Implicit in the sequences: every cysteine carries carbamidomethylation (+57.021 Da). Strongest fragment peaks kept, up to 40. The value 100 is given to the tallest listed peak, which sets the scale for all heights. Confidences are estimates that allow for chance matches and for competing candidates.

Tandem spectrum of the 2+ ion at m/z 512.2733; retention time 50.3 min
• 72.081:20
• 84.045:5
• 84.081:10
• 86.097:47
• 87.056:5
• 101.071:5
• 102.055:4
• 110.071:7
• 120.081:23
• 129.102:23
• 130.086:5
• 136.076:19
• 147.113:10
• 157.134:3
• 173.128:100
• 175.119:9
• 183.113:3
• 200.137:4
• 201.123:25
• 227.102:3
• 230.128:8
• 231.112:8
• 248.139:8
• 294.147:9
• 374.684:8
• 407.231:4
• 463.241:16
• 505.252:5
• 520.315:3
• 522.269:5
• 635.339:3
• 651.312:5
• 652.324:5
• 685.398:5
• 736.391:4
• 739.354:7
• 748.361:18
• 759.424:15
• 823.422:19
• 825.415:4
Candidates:
1) SLSTDLLM[Oxidation]K | confident
Modified residues: oxidation on M8
Formula: C43H78N10O16S
Intensity explained: 58%
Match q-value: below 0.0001
Peaks accounted for:
• 72.081:20 = none
• 84.045:5 = none
• 84.081:10 = K-NH3 immonium
• 86.097:47 = L/I immonium
• 87.056:5 = none
• 101.071:5 = none
• 102.055:4 = none
• 110.071:7 = none
• 120.081:23 = none
• 129.102:23 = y1-H2O
• 130.086:5 = y1-NH3
• 136.076:19 = none
• 147.113:10 = y1
• 157.134:3 = none
• 173.128:100 = a2
• 175.119:9 = none
• 183.113:3 = b2-H2O
• 200.137:4 = none
• 201.123:25 = b2
• 227.102:3 = none
• 230.128:8 = none
• 231.112:8 = none
• 248.139:8 = none
• 294.147:9 = y2
• 374.684:8 = none
• 407.231:4 = y3
• 463.241:16 = none
• 505.252:5 = none
• 520.315:3 = y4
• 522.269:5 = none
• 635.339:3 = y5
• 651.312:5 = none
• 652.324:5 = none
• 685.398:5 = none
• 736.391:4 = y6
• 739.354:7 = none
• 748.361:18 = none
• 759.424:15 = y7-CH4SO
• 823.422:19 = y7
• 825.415:4 = none

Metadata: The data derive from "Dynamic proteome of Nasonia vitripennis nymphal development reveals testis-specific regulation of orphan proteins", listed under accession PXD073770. The sample material stems from Nasonia vitripennis. Protease used: trypsin. MS used: Q Exactive HF.